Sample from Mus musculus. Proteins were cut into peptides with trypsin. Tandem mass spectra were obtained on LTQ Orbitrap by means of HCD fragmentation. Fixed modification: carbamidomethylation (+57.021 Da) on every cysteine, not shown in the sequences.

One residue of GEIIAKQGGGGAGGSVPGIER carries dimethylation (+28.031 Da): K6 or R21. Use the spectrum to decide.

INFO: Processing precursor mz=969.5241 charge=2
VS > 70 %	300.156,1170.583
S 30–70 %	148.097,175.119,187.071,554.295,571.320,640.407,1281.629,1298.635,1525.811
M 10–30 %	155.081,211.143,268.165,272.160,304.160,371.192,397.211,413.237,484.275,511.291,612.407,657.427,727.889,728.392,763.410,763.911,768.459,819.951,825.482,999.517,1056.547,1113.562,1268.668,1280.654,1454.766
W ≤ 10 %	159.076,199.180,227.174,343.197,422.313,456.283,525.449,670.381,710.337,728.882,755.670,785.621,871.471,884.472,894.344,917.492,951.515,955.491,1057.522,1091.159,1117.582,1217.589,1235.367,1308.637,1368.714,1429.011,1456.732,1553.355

site: K6 | peptide: GEIIAK[Dimethyl]QGGGGAGGSVPGIER. It is K6, and not R21, that fits y1 at 175.119, y14 at 1170.583 and y15 at 1298.635.

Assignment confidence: highly likely, 90%
Peak annotations:
m/z 300.156: b3
m/z 1170.583: y14
m/z 175.119: y1
m/z 1298.635: y15
m/z 571.320: y5
m/z 554.295: y5-NH3
m/z 640.407: b6
m/z 1525.811: y17
m/z 187.071: b2
m/z 1281.629: y15-NH3
m/z 768.459: b7
m/z 1454.766: y16
m/z 612.407: a6
m/z 728.392: y16^2 iso1
m/z 1113.562: y13
m/z 413.237: b4
m/z 397.211: int(PGIE)
m/z 763.911: y17^2 iso1
m/z 727.889: y16^2
m/z 1280.654: y15-H2O
m/z 272.160: a3
m/z 155.081: int(PG)
m/z 268.165: int(PGI)
m/z 819.951: y18^2
m/z 484.275: b5
m/z 999.517: y11
m/z 763.410: y17^2
m/z 1056.547: y12
m/z 1268.668: b15
m/z 825.482: b8
m/z 304.160: y2
m/z 871.471: y9
m/z 199.180: int(II-CO)
m/z 159.076: a2
m/z 456.283: a5
m/z 670.381: y6
m/z 227.174: int(II)